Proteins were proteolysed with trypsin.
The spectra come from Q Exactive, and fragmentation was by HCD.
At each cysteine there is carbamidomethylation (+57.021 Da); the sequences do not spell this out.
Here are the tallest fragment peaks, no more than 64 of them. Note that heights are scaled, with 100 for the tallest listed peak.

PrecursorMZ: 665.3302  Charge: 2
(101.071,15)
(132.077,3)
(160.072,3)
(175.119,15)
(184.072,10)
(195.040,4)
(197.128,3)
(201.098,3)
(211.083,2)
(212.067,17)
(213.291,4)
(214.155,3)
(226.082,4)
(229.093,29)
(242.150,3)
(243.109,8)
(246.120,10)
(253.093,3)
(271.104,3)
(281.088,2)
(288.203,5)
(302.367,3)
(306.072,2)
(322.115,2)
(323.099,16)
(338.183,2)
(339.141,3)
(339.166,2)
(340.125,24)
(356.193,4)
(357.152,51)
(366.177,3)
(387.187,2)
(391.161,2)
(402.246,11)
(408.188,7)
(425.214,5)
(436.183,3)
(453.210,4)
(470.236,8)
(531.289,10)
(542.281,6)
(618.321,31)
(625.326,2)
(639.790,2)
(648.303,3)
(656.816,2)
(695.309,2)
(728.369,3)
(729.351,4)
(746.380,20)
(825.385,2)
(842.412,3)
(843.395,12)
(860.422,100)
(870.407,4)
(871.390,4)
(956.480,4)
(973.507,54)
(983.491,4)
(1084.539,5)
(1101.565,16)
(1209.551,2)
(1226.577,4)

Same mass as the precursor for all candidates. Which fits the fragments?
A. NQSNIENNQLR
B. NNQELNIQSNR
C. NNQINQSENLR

Option C, NNQINQSENLR. Matched b and y ions by option: 3 for A, 5 for B and 12 for C.

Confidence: secure
Peak labels: 101.07: Q immonium, 175.12: y1, 201.10: a2, 211.08: b2-H2O, 212.07: b2-NH3, 214.16: int QI-CO, 229.09: b2, 242.15: int QI, 243.11: int NQ, 288.20: y2, 339.14: b3-H2O, 340.13: b3-NH3, 356.19: int NQI, 357.15: b3, 402.25: y3, 453.21: b4-NH3, 470.24: b4, 531.29: y4, 542.28: y9-H2O^2, 618.32: y5, 656.82: precursor-NH3^2, 695.31: b6-NH3, 728.37: y6-H2O, 729.35: y6-NH3, 746.38: y6, 842.41: y7-H2O, 843.40: y7-NH3, 860.42: y7, 956.48: y8-NH3, 973.51: y8, 1084.54: y9-NH3, 1101.57: y9